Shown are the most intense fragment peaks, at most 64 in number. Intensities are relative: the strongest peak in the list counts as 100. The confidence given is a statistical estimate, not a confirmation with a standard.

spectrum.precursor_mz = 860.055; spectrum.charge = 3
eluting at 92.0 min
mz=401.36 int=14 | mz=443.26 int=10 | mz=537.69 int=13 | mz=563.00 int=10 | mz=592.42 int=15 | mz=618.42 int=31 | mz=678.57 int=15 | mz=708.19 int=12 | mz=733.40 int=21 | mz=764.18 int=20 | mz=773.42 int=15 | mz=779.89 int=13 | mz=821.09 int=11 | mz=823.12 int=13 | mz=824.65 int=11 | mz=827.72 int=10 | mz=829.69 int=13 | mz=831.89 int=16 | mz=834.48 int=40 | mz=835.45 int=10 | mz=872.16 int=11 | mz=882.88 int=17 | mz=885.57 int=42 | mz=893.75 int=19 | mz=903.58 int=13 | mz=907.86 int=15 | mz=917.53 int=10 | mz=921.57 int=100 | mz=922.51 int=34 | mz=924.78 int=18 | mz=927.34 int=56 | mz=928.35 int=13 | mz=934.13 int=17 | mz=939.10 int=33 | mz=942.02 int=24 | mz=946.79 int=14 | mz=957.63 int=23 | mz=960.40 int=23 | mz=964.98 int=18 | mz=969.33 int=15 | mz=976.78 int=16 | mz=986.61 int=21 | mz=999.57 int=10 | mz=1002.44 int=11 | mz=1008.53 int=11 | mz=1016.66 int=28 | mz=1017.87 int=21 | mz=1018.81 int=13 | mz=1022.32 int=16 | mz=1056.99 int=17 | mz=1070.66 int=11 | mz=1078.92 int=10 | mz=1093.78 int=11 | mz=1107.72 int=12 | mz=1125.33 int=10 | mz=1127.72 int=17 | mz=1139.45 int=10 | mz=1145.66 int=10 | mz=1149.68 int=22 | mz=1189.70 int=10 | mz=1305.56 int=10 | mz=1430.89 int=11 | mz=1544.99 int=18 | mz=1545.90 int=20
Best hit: TTDQLDENVGAADVDISTDQWER
Match confidence: 0.90
Molecular formula: C106H164N30O45
Monoisotopic mass: 2577.1467 Da
Matched intensity: 30%
Bond coverage: 6 of 22
Precursor neutral mass: 2577.143 Da
Peak labels: [(618.42, "y4"), (733.40, "y5"), (764.18, "b15-H2O++"), (829.69, "b16++"), (834.48, "y6"), (835.45, "y6 13C"), (903.58, "y7-H2O"), (917.53, "b8"), (921.57, "y7"), (922.51, "y7 13C"), (999.57, "b9-NH3"), (1016.66, "b9 or y8-H2O"), (1149.68, "y9")]

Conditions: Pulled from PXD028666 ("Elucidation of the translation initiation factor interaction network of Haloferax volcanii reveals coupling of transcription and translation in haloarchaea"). Sampled organism(s): Haloferax volcanii. Conditions of this sample: material: cytoplasmic extract, nickel affinity eluate; extract: His6-tag co-affinity isolation, tryptic digest. The peptides come from proteins digested with trypsin. Instrument used: LTQ Orbitrap Velos. Fragmentation used: CID. Fragments were measured at unit resolution, so match them within 0.5 m/z.